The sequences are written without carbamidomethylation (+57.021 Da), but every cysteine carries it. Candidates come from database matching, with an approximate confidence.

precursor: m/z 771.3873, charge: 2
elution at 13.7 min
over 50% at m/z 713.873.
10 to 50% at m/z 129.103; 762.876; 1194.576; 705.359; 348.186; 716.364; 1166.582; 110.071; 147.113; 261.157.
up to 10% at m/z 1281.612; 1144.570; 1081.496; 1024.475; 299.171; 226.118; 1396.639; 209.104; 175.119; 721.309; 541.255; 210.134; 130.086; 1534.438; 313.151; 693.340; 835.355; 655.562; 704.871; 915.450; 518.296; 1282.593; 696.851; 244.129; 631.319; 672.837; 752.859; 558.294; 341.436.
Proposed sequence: DPIRNEANNGLSNK (0.90)
Elemental formula: C62H104N22O24
Calculated mass: 1540.7594 Da
Precursor error: +0.4 ppm
Explained intensity: 66%
Species: Vibrio cholerae
Neutral mass: 1540.760 Da
Order not shown by the fragments: P2-N9
Marked peaks:
y1+	147.113
y2+	261.157
y3+	348.186
y5+	518.296
y13++	713.873
b9+	1024.475
b10+	1081.496
b10++	541.255
b11+	1194.576
b12+	1281.612
y1-H2O+	129.103
y1-NH3+	130.086
y2-NH3+	244.129
y13-H2O++	704.871
y13-NH3++	705.359
a11+	1166.582
parent-NH3++	762.876

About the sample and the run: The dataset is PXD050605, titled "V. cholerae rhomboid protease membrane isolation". Sample origin: Vibrio cholerae O1 biovar El Tor str. N16961. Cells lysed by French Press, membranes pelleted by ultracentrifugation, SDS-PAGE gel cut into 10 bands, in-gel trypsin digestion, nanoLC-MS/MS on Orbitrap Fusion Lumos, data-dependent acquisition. Sample details: strain: N16961; material: membrane fraction; fraction: gel band 10. The peptides result from digestion with trypsin. Acquisition was done on Orbitrap Fusion Lumos.